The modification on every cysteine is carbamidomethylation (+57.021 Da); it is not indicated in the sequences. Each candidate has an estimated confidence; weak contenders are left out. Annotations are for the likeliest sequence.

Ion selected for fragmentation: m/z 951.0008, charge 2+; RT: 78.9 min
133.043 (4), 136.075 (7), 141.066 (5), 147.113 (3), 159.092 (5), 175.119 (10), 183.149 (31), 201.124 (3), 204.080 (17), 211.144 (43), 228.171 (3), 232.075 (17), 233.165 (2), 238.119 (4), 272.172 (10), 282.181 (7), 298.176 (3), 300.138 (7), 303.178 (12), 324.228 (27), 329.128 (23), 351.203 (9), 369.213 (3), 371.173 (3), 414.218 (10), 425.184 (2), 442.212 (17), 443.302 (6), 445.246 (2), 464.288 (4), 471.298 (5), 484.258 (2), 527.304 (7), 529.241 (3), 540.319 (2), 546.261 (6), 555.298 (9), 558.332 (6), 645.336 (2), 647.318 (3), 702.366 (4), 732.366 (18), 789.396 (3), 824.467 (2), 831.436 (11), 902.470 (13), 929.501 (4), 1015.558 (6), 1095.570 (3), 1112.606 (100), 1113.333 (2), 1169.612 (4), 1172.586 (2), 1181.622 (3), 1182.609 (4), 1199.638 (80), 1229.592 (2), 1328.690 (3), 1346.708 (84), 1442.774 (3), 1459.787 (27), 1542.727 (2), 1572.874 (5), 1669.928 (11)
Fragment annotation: y1 = 175.119; y2 = 303.178; y4 = 546.261; y5 = 645.336; y6 = 732.366; y7 = 831.436; y8 = 902.470; y9 = 1015.558; y10 = 1112.606; y11 = 1199.638; y12 = 1346.708; y13 = 1459.787; y14 = 1572.874; y15 = 1669.928; b2 = 232.075; b3 = 329.128; b4 = 442.212; b5 = 555.298; b6 = 702.366; b7 = 789.396; y4-NH3 = 529.241; y10-NH3 = 1095.570; y11-H2O = 1181.622; y11-NH3 = 1182.609; y12-H2O = 1328.690; y13-NH3 = 1442.774; a1 = 133.043; a2 = 204.080; a4 = 414.218; a5 = 527.304; int PL-CO = 183.149; int PL = 211.144; int APL = 282.181; int SPI = 298.176; int PLL = 324.228; int SPIA = 369.213; int LFSP = 445.246; int PLLF = 471.298; int PLLFS = 558.332
Proposed peptides:
1. CAPLLFSPIAVSVNEQR, probability 0.99
Chemical formula: C84H137N23O25S; Precursor mass error: -0.3 ppm; Matched intensity: 87%; Order taken from the database: C1-A2, N14-E15

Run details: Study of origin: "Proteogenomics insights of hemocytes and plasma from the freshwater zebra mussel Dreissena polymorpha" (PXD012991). Source organism: Dreissena polymorpha. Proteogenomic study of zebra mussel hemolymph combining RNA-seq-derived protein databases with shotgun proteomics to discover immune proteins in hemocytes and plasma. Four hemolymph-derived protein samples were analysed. The digesting enzyme was trypsin. MS instrument: Q Exactive.